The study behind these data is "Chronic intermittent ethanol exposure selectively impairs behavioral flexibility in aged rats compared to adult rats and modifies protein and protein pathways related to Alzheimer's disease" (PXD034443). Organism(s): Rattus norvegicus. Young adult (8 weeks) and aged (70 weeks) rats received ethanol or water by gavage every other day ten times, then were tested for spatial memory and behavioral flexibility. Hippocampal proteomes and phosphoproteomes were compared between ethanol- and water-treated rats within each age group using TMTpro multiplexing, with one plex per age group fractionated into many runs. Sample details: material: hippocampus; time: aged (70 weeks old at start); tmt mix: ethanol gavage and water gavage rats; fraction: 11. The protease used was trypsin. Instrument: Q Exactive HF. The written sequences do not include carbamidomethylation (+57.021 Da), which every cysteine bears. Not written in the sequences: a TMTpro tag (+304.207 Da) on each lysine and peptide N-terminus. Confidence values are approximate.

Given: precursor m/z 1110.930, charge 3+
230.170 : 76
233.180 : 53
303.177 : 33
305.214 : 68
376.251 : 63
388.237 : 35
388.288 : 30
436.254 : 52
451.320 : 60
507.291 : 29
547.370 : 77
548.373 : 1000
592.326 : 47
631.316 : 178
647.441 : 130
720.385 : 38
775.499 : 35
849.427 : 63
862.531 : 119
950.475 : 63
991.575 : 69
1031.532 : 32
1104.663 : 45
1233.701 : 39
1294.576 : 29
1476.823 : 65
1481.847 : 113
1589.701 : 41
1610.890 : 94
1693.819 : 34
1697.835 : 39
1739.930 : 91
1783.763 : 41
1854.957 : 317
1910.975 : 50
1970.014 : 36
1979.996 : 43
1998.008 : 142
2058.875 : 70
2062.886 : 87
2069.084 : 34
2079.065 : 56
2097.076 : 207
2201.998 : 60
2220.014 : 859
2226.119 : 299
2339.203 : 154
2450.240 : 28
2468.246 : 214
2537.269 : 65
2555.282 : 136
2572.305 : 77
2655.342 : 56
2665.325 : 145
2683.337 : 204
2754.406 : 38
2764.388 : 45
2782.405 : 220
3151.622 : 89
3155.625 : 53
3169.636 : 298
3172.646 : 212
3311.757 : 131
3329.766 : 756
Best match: ASEQETVKEEDGSVELESQVPK (0.99)
Mods: only the fixed ones; Elemental formula: C124[13C]21H239N29[15N]6O52; Bond coverage: 17 of 21; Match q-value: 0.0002; Measured neutral mass: 3329.768 Da; Order taken from the database: S2-E3, V7-K8, G12-V14
Fragment assignments:
230.170 : 76 unknown
233.180 : 53 unknown
303.177 : 33 unknown
305.214 : 68 whole tag
376.251 : 63 b1
388.237 : 35 unknown
388.288 : 30 unknown
436.254 : 52 unknown
451.320 : 60 y1
507.291 : 29 unknown
547.370 : 77 unknown
548.373 : 1000 y2
592.326 : 47 b3
631.316 : 178 unknown
647.441 : 130 y3
720.385 : 38 b4
775.499 : 35 y4
849.427 : 63 b5
862.531 : 119 y5
950.475 : 63 b6
991.575 : 69 y6
1031.532 : 32 b7-H2O
1104.663 : 45 y7
1233.701 : 39 y8
1294.576 : 29 unknown
1476.823 : 65 y11
1481.847 : 113 b8
1589.701 : 41 unknown
1610.890 : 94 b9
1693.819 : 34 unknown
1697.835 : 39 unknown
1739.930 : 91 b10
1783.763 : 41 unknown
1854.957 : 317 b11
1910.975 : 50 unknown
1970.014 : 36 unknown
1979.996 : 43 unknown
1998.008 : 142 unknown
2058.875 : 70 unknown
2062.886 : 87 unknown
2069.084 : 34 unknown
2079.065 : 56 unknown
2097.076 : 207 unknown
2201.998 : 60 unknown
2220.014 : 859 unknown
2226.119 : 299 unknown
2339.203 : 154 unknown
2450.240 : 28 unknown
2468.246 : 214 unknown
2537.269 : 65 unknown
2555.282 : 136 unknown
2572.305 : 77 unknown
2655.342 : 56 unknown
2665.325 : 145 unknown
2683.337 : 204 unknown
2754.406 : 38 unknown
2764.388 : 45 unknown
2782.405 : 220 unknown
3151.622 : 89 unknown
3155.625 : 53 unknown
3169.636 : 298 unknown
3172.646 : 212 unknown
3311.757 : 131 unknown
3329.766 : 756 unknown